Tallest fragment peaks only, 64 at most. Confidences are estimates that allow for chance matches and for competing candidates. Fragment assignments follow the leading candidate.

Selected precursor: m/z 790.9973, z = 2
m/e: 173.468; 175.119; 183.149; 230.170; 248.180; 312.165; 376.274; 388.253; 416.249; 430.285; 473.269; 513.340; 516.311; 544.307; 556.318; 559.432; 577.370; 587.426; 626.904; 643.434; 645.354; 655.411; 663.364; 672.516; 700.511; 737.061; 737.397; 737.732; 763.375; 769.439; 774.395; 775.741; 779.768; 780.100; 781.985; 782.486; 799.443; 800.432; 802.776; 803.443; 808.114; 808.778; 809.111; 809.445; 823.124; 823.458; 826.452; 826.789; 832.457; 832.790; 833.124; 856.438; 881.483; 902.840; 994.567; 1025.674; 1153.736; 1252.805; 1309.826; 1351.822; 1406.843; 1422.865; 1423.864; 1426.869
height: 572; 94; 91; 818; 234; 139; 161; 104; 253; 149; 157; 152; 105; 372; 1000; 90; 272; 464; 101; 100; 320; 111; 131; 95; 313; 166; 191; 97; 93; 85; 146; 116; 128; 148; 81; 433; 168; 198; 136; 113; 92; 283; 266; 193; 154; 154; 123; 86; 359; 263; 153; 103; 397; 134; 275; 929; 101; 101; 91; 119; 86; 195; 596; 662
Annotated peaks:
175.119 → y1 +R
556.318 → y5
881.483 → y8 +PLD
994.567 → y9 +L
587.426 → b1 +(tmt)-K(tmt)
700.511 → b2 +L
1025.674 → b5 +PLD
513.340 → b5 2+
1153.736 → b6 +Q
577.370 → b6 2+
1252.805 → b7 +V
626.904 → b7 2+
1309.826 → b8 +G
655.411 → b8 2+
312.165 → y3-NH3
559.432 → a1
672.516 → a2
781.985 → prec-H2O 2+
782.486 → prec-NH3 2+
230.170 → intact tag
Best match: (tmt)-K(tmt)LPLDQVGPR 99%
Modifications: a TMT 6/10/11-plex tag on the N-terminus and a TMT 6/10/11-plex tag on K1
Chemical formula: C66[13C]8H127N17[15N]2O18
Mass error: -1.0 ppm
Share of listed intensity explained: 41%
Cleavages seen: 7 of 9
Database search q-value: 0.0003
From protein: GTP-binding protein ypt5 (CTHT_0073810, G0SHY4)
Location: 182-191

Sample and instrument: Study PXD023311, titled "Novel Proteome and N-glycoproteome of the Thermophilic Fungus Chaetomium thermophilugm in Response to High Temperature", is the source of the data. Organism(s): Thermochaetoides thermophila. Sample conditions: strain: CGMCC 3.17990; material: mycelium; medium: CCM medium; time: 3 days growth; temperature: 30, 50 and 55 °C mixed in one TMT set; fraction: 4. The digesting enzyme was trypsin. The instrument was Q Exactive Plus, and the fragmentation method was HCD.